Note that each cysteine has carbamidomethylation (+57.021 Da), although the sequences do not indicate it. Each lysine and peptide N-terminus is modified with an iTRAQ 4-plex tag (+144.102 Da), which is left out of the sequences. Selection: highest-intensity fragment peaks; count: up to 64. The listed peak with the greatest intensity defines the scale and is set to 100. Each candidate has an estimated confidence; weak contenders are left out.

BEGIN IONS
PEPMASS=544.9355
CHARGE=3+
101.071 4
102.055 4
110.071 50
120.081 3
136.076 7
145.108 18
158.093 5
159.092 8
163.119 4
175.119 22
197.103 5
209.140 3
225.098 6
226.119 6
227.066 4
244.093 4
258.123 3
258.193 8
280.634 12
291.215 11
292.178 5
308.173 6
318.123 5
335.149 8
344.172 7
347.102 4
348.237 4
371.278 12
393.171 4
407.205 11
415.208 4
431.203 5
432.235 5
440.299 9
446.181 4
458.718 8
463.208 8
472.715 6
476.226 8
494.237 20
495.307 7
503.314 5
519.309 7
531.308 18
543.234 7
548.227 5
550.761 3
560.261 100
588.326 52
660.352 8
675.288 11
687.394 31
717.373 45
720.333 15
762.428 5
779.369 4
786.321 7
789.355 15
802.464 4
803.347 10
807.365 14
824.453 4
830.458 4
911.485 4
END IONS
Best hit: LLCEGLQDPQCR (confidence 0.99)
Theoretical neutral mass: 1631.7881 Da; Precursor error: -2.1 ppm; Backbone bonds with an ion: 11 of 11; Protein's organism: Mus musculus; Observed mass: 1631.785 Da; Order not fixed by the main ion series: none
Ions assigned: 101.071: imm(Q); 102.055: imm(E); 145.108: whole tag; 158.093: y1-NH3; 175.119: y1; 226.119: int(PQ); 244.093: int(QD); 258.193: b1; 280.634: y4++; 318.123: y2-NH3; 335.149: y2; 347.102: int(CEG); 371.278: b2; 393.171: y6-H2O++; 446.181: y3-NH3; 458.718: y7++; 463.208: y3; 503.314: a3; 531.308: b3; 543.234: y4-NH3; 560.261: y4; 660.352: b4; 675.288: y5; 717.373: b5; 786.321: y6-NH3; 802.464: a6; 803.347: y6; 830.458: b6

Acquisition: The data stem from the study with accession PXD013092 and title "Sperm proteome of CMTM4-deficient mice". Species: Mus musculus. Experimental condition: material: sperm; itraq mix: Cmtm4 knockout and wild type. The peptides come from proteins digested with trypsin. Measurements were performed with Q Exactive as the instrument.